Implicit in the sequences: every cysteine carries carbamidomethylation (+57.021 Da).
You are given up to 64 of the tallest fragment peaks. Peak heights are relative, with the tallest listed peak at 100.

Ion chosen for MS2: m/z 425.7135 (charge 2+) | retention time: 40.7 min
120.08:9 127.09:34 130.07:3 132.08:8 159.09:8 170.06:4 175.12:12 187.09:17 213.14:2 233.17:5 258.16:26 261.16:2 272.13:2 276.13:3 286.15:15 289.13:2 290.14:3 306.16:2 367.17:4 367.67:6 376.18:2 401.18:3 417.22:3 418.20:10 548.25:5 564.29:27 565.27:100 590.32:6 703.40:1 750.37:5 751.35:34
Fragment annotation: 175.12 is y1; 290.14 is y2; 418.20 is y3; 565.27 is y4; 751.35 is y5; 376.18 is y5++; 286.15 is b2; 272.13 is y2-H2O; 401.18 is y3-NH3; 548.25 is y4-NH3; 367.67 is y5-NH3++; 258.16 is a2; 276.13 is FQ internal; 120.08 is imm(F); 159.09 is imm(W)
Sequence: VWFQN[Deamidated]R (prob. 0.95)
Modified residues: deamidation on N5 | Mass error: -1.0 ppm | Share of listed intensity explained: 66% | Backbone bonds with an ion: 5 of 5

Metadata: The sample derives from Homo sapiens. MS/MS fragmentation: HCD.